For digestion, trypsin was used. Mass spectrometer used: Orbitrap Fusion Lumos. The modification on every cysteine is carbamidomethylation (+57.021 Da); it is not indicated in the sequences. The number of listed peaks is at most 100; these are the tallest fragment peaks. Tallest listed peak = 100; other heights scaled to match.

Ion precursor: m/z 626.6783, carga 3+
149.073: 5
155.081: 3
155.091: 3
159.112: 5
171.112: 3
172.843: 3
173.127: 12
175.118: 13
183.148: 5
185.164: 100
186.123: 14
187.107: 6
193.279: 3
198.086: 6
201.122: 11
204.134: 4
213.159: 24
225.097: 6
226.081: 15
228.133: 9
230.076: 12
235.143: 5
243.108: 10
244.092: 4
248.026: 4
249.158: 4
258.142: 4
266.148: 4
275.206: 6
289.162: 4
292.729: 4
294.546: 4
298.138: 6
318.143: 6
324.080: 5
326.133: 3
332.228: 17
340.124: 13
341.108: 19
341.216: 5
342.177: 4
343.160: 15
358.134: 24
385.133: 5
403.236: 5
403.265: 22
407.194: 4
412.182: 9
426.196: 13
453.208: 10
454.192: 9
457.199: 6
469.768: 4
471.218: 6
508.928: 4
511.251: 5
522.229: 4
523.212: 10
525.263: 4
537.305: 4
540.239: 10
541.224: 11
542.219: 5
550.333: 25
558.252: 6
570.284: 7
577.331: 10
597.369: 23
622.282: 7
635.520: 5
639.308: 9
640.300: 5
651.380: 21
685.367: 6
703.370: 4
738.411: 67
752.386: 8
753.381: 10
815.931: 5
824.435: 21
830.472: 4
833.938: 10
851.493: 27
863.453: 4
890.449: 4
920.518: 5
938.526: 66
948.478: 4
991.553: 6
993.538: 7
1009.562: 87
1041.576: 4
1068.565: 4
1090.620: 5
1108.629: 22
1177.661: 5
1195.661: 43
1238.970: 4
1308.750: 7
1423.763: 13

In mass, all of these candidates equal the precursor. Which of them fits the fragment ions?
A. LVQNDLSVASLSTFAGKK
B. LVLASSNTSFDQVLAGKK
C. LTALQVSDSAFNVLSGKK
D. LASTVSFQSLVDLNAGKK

Candidate A: LVQNDLSVASLSTFAGKK.

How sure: very strong, 99%
Matched peaks: 275.206 -> y2, 332.228 -> y3, 403.265 -> y4, 550.333 -> y5, 651.380 -> y6, 738.411 -> y7, 851.493 -> y8, 938.526 -> y9, 469.768 -> y9 2+, 1009.562 -> y10, 1108.629 -> y11, 1195.661 -> y12, 1308.750 -> y13, 1423.763 -> y14, 213.159 -> b2, 341.216 -> b3, 570.284 -> b5, 920.518 -> y9-H2O, 991.553 -> y10-H2O, 1090.620 -> y11-H2O, 1177.661 -> y12-H2O, 824.435 -> y16-H2O 2+, 752.386 -> b7-H2O, 753.381 -> b7-NH3, 185.164 -> a2, 159.112 -> int SV-CO, 171.112 -> int VA, 173.127 -> int LS-CO, 186.123 -> int GK, 187.107 -> int SV, 201.122 -> int LS, 228.133 -> int VQ, 230.076 -> int ND, 243.108 -> int QN, 258.142 -> int SVA, 342.177 -> int VQN, 343.160 -> int NDL, 358.134 -> int QND, 457.199 -> int VQND, 471.218 -> int QNDL